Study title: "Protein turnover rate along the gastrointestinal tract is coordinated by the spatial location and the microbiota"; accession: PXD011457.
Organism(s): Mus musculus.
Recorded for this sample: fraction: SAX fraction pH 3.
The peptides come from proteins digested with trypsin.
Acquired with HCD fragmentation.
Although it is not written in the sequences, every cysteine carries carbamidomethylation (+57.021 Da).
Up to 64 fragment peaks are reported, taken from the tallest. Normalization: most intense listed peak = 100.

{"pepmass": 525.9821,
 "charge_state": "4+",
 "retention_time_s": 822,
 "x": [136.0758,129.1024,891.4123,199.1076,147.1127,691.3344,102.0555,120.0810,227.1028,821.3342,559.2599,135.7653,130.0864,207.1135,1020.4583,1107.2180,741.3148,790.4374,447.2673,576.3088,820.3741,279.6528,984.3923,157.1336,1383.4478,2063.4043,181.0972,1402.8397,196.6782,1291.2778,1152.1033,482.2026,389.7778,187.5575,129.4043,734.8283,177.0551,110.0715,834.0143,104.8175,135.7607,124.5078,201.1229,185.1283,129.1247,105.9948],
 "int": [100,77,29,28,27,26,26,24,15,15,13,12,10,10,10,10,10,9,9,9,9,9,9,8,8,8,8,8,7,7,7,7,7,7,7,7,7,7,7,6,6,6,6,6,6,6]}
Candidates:
1. YCRFNQDPEAEDEGRSK [high, 99%]
PTMs: only the fixed ones | Molecular formula: C86H129N27O33S | Monoisotopic mass: 2099.8967 Da | Matched intensity: 67% | Bond coverage: 9 of 16 | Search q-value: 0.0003 | Stretches of unproven order: Y1-N5, Q6-D7, G14-S16
Assignments:
- 136.0758: immonium Y
- 129.1024: y1-H2O
- 891.4123: y8
- 199.1076: int(PE-CO)
- 147.1127: y1
- 691.3344: y6
- 102.0555: immonium E
- 120.0810: immonium F
- 227.1028: int(PE)
- 559.2599: y10++
- 130.0864: y1-NH3
- 1020.4583: y9
- 741.3148: b5
- 447.2673: y4
- 576.3088: y5
- 820.3741: y7
- 279.6528: y5-H2O++
- 984.3923: b7